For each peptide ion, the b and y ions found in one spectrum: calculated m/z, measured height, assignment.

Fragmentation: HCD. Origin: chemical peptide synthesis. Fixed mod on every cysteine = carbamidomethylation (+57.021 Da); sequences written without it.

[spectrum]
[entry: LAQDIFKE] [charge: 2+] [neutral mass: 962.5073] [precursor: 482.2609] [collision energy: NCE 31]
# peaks
148.0604 | 25 y1
185.1284 | 75 b2
268.6576 | 3 y4^2
276.1554 | 92 y2
313.1870 | 8 b3
390.2003 | 5 y6^2
423.2238 | 98 y3
428.2140 | 44 b4
536.3079 | 34 y4
541.2980 | 5 b5
651.3348 | 58 y5
779.3934 | 67 y6
850.4305 | 100 y7

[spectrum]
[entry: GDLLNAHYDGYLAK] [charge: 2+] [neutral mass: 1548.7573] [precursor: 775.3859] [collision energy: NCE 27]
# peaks
147.1128 | 29 y1
173.0557 | 2 b2
218.1499 | 43 y2
286.1397 | 57 b3
331.2340 | 17 y3
399.2238 | 13 b4
483.7376 | 10 y8^2
494.2973 | 3 y4
513.2667 | 4 b5
519.2562 | 7 y9^2
551.3188 | 27 y5
576.2776 | 39 y10^2
584.3038 | 12 b6
610.2725 | 5 b11^2
632.8196 | 42 y11^2
666.3457 | 16 y6
666.8146 | 3 b12^2
689.3617 | 100 y12^2
702.3331 | 2 b13^2
721.3628 | 20 b7
746.8752 | 5 y13^2
829.4091 | 40 y7
884.4261 | 11 b8
966.4680 | 63 y8
999.4531 | 16 b9
1037.5051 | 41 y9
1056.4745 | 7 b10
1151.5480 | 62 y10
1219.5378 | 40 b11
1264.6321 | 10 y11
1332.6219 | 32 b12
1403.6591 | 24 b13

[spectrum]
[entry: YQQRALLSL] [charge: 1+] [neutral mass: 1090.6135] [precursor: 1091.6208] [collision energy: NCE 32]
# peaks
292.1292 | 44 b2
420.1878 | 18 b3
576.2889 | 100 b4
647.3260 | 25 b5
672.4403 | 21 y6
760.4100 | 24 b6
800.4988 | 22 y7
873.4941 | 52 b7
960.5261 | 60 b8

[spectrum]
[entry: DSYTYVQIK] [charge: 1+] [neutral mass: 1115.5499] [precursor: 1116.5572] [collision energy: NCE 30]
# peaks
147.1128 | 8 y1
203.0663 | 5 b2
260.1969 | 28 y2
366.1296 | 31 b3
388.2554 | 84 y3
467.1772 | 100 b4
487.3239 | 82 y4
630.2406 | 56 b5
650.3872 | 36 y5
729.3090 | 74 b6
751.4349 | 28 y6
857.3676 | 23 b7
914.4982 | 8 y7
970.4517 | 11 b8
1001.5302 | 15 y8

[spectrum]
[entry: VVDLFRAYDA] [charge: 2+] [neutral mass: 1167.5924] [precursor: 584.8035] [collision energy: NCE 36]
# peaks
199.1441 | 18 b2
205.0819 | 5 y2
314.1711 | 17 b3
595.2834 | 6 y5
730.4246 | 5 b6
742.3519 | 22 y6
855.4359 | 33 y7
970.4629 | 100 y8
1069.5312 | 18 y9
1079.5520 | 2 b9

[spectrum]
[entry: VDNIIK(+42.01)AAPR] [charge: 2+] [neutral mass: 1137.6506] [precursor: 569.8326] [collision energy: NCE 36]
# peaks
175.1190 | 7 y1
215.1026 | 19 b2
272.1717 | 24 y2
292.6794 | 2 y5^2
329.1456 | 41 b3
343.2088 | 13 y3
349.2214 | 4 y6^2
414.2459 | 46 y4
442.2296 | 8 b4
584.3515 | 71 y5
697.4355 | 100 y6
810.5196 | 23 y7
924.5625 | 17 y8
1039.5895 | 13 y9

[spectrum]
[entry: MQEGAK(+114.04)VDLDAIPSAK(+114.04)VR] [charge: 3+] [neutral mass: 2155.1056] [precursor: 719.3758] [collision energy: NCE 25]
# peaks
260.1064 | 8 b2
386.2272 | 40 y6^2
389.1489 | 3 b3
442.7693 | 2 y7^2
516.3253 | 1 y3
517.2075 | 3 b5
587.3624 | 2 y4
601.2795 | 3 b10^2
636.7981 | 10 b11^2
674.3944 | 5 y5
693.3401 | 2 b12^2
759.3454 | 2 b6
771.4471 | 100 y6
858.4138 | 3 b7
884.5312 | 4 y7
949.0105 | 3 y16^2
955.5684 | 1 y8
973.4407 | 2 b8
1070.5953 | 3 y9
1086.5248 | 1 b9
1201.5518 | 2 b10
1272.5889 | 11 b11
1385.6730 | 6 b12

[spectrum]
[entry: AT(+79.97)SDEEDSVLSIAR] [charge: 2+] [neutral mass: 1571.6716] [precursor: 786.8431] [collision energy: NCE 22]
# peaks
175.1190 | 26 y1
246.1561 | 64 y2
253.0584 | 19 b2
359.2401 | 35 y3
446.2722 | 100 y4
559.3562 | 93 y5
745.4567 | 39 y7
860.4836 | 87 y8
989.5262 | 67 y9
1118.5688 | 27 y10
1127.4141 | 21 b10
1233.5957 | 27 y11
1320.6278 | 40 y12

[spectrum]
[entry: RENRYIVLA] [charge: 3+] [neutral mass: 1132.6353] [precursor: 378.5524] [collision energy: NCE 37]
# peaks
203.1390 | 8 y2
278.6512 | 100 b4^2
286.1510 | 5 b2
360.1828 | 69 b5^2
400.1939 | 5 b3
416.7249 | 52 b6^2
466.2591 | 12 b7^2
556.2950 | 3 b4
719.3583 | 3 b5
832.4424 | 8 b6
931.5108 | 2 b7

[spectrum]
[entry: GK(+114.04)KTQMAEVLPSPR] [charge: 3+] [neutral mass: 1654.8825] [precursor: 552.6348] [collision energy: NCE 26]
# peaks
175.1190 | 1 y1
228.6319 | 11 y4^2
285.1739 | 6 y5^2
300.1666 | 4 b2
329.1876 | 1 b5^2
359.2037 | 2 y3
394.7078 | 4 b6^2
399.2294 | 2 y7^2
430.2263 | 9 b7^2
456.2565 | 100 y4
494.7477 | 26 b8^2
544.2819 | 48 b9^2
569.3406 | 26 y5
600.8239 | 15 b10^2
657.3679 | 5 b5
668.4090 | 19 y6
678.8688 | 2 y12^2
788.4083 | 7 b6
797.4516 | 17 y7
859.4454 | 5 b7
868.4887 | 7 y8
988.4880 | 10 b8
1087.5564 | 8 b9
1200.6405 | 3 b10

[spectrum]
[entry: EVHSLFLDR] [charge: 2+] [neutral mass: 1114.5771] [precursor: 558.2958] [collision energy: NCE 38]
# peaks
175.1190 | 75 y1
229.1183 | 3 b2
290.1459 | 4 y2
366.1772 | 15 b3
403.2299 | 8 y3
444.2403 | 23 y7^2
453.2092 | 4 b4
550.2984 | 24 y4
663.3824 | 34 y5
713.3617 | 5 b6
750.4145 | 100 y6
887.4734 | 19 y7